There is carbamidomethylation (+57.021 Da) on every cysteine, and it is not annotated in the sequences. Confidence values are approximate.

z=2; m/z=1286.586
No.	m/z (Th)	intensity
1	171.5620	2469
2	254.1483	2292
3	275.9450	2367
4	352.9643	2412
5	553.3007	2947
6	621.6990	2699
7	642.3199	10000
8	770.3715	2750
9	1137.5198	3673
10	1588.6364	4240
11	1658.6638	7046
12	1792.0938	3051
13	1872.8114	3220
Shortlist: {"GLEPGVFTLAEEDDEAEGAPGSPER": 0.60}
Neutral mass: 2571.157 Da
Fragment annotation: PGV internal = 254.15, b6 = 553.30, y6 = 642.32, y8 = 770.37, y16 = 1658.66, y18 = 1872.81

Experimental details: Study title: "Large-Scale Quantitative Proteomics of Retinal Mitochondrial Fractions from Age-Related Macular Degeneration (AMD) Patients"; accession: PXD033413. In terms of species, the sample is from Homo sapiens. Digestion protease: trypsin. The spectra were recorded on Orbitrap Fusion Lumos.